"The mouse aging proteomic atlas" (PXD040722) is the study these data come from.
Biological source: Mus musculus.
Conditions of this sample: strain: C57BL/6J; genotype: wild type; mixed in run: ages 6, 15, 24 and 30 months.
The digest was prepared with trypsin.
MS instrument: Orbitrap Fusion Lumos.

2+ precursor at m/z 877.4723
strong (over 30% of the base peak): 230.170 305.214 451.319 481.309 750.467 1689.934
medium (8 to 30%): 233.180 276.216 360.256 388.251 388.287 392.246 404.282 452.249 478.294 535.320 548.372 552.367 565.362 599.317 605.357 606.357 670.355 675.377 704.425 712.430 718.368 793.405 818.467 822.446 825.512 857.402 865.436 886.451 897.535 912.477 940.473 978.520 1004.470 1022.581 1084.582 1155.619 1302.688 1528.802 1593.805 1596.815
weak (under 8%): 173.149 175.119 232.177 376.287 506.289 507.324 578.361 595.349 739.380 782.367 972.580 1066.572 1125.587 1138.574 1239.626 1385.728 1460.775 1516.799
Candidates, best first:
- [+304.2071]-SNM[+15.9949]EFLFNK[+304.2071], probability 90%
Modified residues: a TMTpro tag on the N-terminus, oxidation on M3 and a TMTpro tag on K9
Elemental formula: C67[13C]14H126N14[15N]4O22S
Theoretical neutral mass: 1752.9366 Da
Precursor mass error: -3.7 ppm
Matched intensity: 22%
Backbone bonds with an ion: 7 of 8
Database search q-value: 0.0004
Source protein: Dolichyl-diphosphooligosaccharide--protein glycosyltransferase subunit MAGT1 (Magt1, Q9CQY5)
Location: 208-216
Protein's organism: Mus musculus
Neutral mass: 1752.930 Da
Order taken from the database: M3-E4
Assignments: [(451.32, "y1"), (565.36, "y2"), (712.43, "y3"), (825.51, "y4"), (972.58, "y5"), (392.25, "b1"), (506.29, "b2"), (782.37, "b4"), (718.37, "b4-CH4SO"), (865.44, "b5-CH4SO"), (978.52, "b6-CH4SO"), (1125.59, "b7-CH4SO"), (1239.63, "b8-CH4SO"), (478.29, "a2"), (305.21, "cleaved tag")]